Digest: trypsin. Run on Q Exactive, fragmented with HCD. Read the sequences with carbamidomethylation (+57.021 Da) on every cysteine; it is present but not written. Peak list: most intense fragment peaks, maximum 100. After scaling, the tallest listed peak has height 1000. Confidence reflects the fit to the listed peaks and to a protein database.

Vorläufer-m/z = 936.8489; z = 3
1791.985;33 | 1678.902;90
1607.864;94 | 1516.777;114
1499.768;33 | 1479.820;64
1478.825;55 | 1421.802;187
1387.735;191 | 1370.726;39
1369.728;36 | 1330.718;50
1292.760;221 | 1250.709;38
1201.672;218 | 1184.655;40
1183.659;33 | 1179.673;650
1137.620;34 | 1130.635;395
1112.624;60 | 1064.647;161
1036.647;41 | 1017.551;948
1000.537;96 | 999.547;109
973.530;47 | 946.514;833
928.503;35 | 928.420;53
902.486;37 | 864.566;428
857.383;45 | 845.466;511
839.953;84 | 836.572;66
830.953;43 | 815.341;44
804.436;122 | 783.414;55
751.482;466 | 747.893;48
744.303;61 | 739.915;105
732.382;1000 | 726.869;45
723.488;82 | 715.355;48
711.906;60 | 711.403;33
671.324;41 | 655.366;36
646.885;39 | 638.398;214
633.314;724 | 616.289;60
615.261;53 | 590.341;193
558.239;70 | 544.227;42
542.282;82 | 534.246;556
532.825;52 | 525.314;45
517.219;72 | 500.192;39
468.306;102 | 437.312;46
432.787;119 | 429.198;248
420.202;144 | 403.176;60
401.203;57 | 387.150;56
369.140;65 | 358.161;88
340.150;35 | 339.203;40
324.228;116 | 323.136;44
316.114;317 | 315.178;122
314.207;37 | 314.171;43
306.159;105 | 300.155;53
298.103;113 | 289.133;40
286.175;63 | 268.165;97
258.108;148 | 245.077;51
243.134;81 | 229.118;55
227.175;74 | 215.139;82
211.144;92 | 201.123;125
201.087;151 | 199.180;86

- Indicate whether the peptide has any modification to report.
  Negative.

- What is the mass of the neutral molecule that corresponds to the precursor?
  Using (m/z − 1.00728) × 3, the mass is 2807.525 Da.

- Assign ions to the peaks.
  306.159 -> y2, 420.202 -> y3, 534.246 -> y4, 633.314 -> y5, 732.382 -> y6, 845.466 -> y7, 946.514 -> y8, 1017.551 -> y9, 1130.635 -> y10, 1201.672 -> y11, 1330.718 -> y12, 1387.735 -> y13, 1516.777 -> y14, 315.178 -> b3, 525.314 -> b5, 638.398 -> b6, 751.482 -> b7, 864.566 -> b8, 432.787 -> b8 2+, 468.306 -> b9 2+, 1064.647 -> b10, 532.825 -> b10 2+, 1179.673 -> b11, 590.341 -> b11 2+, 1292.760 -> b12, 646.885 -> b12 2+, 1421.802 -> b13, 711.403 -> b13 2+, 1478.825 -> b14, 739.915 -> b14 2+, 1607.864 -> b15, 804.436 -> b15 2+, 1678.902 -> b16, 839.953 -> b16 2+, 1791.985 -> b17, 289.133 -> y2-NH3, 403.176 -> y3-NH3, 517.219 -> y4-NH3, 616.289 -> y5-NH3, 715.355 -> y6-NH3, 928.503 -> y8-H2O, 999.547 -> y9-H2O, 1112.624 -> y10-H2O, 1183.659 -> y11-H2O, 1184.655 -> y11-NH3, 1369.728 -> y13-H2O, 830.953 -> b16-H2O 2+, 973.530 -> b19-H2O 2+, 723.488 -> a7, 836.572 -> a8, 1036.647 -> a10, 199.180 -> int(LL-CO), 201.087 -> int(AE), 201.123 -> int(DI-CO), 211.144 -> int(PL), 215.139 -> int(TL), 227.175 -> int(LL), 229.118 -> int(DI), 243.134 -> int(IE), 245.077 -> int(ED), 258.108 -> int(GEA), 268.165 -> int(LAT-H2O), 286.175 -> int(LAT), 298.103 -> int(AED-H2O), 300.155 -> int(IEG), 314.171 -> int(IAE), 314.207 -> int(TLV), 316.114 -> int(AED), 324.228 -> int(PLL), 340.150 -> int(EDI-H2O), 358.161 -> int(EDI), 387.150 -> int(EGEA), 429.198 -> int(IAED), 437.312 -> int(PLLI), 1370.726 -> y13-H2O M+1, 1479.820 -> b14 M+1

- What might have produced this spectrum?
  ASRPLLIIAEDIEGEALATLVVNNMR (prob. 99%)